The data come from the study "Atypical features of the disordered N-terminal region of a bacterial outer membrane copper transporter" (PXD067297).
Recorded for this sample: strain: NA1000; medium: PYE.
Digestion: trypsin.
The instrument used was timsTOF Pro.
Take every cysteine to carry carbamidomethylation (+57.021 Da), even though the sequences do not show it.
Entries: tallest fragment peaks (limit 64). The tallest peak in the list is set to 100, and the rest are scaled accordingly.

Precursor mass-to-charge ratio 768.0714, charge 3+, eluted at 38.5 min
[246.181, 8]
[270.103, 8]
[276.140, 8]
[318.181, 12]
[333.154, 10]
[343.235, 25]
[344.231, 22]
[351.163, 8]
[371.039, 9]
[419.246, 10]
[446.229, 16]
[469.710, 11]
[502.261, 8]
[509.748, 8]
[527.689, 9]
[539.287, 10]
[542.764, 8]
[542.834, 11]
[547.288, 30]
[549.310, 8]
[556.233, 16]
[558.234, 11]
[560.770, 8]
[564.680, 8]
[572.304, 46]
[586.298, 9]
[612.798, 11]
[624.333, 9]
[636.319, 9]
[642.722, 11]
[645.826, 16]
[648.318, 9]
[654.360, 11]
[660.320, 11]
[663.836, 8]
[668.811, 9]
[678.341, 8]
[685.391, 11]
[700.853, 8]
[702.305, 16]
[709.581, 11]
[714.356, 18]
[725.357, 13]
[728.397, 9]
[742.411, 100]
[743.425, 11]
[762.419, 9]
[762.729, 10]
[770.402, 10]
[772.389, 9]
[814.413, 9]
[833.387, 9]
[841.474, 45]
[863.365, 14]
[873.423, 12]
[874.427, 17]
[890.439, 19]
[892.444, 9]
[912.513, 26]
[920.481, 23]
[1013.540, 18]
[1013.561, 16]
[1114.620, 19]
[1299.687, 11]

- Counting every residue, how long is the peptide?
  Residues: 24.

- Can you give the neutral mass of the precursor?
  Applying (m/z − 1.00728) × 3 yields 2301.192 Da.

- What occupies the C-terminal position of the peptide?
  Lysine, symbol K.

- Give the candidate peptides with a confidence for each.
    AVFQTTNAGLGQTTAVGIGGDPVK	0.99

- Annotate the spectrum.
  y2 = 246.181, y3 = 343.235, y6 = 572.304, y7 = 685.391, y8 = 742.411, y9 = 841.474, y10 = 912.513, y11 = 1013.561, y12 = 1114.620, y14 = 1299.687, b3 = 318.181, b5 = 547.288, b9 = 890.439, y17-NH3++ = 762.419, y20-NH3++ = 920.481, b9-NH3 = 873.423